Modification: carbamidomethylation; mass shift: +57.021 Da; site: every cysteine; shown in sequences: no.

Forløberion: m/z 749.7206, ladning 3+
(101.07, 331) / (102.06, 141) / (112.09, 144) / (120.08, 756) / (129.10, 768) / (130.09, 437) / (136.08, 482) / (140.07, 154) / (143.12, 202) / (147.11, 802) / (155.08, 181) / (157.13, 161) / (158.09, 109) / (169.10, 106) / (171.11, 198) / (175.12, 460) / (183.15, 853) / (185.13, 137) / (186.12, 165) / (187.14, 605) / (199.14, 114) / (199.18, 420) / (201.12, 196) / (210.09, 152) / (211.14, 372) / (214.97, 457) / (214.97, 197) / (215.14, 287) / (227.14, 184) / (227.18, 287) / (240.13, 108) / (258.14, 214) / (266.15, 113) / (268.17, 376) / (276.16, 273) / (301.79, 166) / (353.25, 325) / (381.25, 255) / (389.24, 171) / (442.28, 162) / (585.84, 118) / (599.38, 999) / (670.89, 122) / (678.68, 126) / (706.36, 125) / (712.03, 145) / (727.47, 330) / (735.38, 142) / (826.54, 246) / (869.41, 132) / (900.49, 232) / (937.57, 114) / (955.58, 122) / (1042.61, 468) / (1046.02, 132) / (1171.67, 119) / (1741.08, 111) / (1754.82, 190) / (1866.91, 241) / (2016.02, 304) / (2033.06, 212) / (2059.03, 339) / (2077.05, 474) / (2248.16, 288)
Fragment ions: 101.07 Imm-Q, 102.06 Imm-E, 129.10 y1-H2O, 130.09 y1-NH3, 143.12 a2, 147.11 y1, 171.11 b2, 258.14 y2-H2O, 268.17 b3, 276.16 y2, 353.25 a4, 381.25 b4, 389.24 y3, 585.84 y10 2+, 599.38 y5, 712.03 y19 3+, 727.47 y6, 826.54 y7, 937.57 y8-H2O, 955.58 y8, 1042.61 y9, 1866.91 y16, 2059.03 y18-H2O, 2077.05 y18
Proposed sequence: IGPILDNSTLQSEVKPILEK with an iron(III) ion in place of three protons (+52.911 Da); the site is not settled (confidence 0.90)
Protein's organism: Homo sapiens

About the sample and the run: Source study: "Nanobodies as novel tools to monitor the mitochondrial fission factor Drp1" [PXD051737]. Sample: Homo sapiens. Proteins were proteolysed with trypsin. Tandem mass spectra were obtained on Q Exactive HF. Multiply charged fragments may be listed at their singly charged m/z, since the data were charge-deconvoluted.